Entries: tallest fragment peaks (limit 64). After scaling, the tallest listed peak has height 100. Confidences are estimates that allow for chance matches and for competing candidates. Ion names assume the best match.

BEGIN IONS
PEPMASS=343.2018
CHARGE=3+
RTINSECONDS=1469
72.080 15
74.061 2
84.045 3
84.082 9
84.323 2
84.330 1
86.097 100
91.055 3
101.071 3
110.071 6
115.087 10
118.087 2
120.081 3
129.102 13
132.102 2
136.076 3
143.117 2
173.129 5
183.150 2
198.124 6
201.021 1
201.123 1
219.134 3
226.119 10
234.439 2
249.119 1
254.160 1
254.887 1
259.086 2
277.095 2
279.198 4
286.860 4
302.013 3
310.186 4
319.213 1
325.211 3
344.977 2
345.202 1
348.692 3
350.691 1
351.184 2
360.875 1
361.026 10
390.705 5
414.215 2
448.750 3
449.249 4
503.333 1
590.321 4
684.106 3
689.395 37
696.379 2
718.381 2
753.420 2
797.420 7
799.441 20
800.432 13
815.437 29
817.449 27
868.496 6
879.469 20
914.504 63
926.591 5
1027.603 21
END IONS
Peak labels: y1 (118.087), y2 (219.134), y4 (503.333), y6 (689.395), y6²⁺ (345.202), y7 (817.449), y8 (914.504), y2-H2O (201.123), y7-H2O (799.441), y7-NH3 (800.432), y8-H2O²⁺ (448.750), y8-NH3²⁺ (449.249), a2 (183.150), internal-PQ-CO (198.124), internal-PQ (226.119), internal-PQGERK (696.379), imm V (72.080), imm T (74.061), imm E-H2O (84.045), imm K-NH3 (84.082), imm L/I (86.097), imm Q (101.071)
Assignment: IPQGERKTV [99%]
Modifications: none; Chemical formula: C44H78N14O14; Mass error: +1.3 ppm; Explained intensity: 61%; Bonds covered: 6 of 8; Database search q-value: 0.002; Protein: Protein SCAI (SCAI, Q8N9R8); Species: Homo sapiens; Precursor neutral mass: 1026.584 Da

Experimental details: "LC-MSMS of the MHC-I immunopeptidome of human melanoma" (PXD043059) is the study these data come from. The sample analysed here came from Homo sapiens. No digest: the peptides were measured without adding a protease. Which instrument? orbitrap.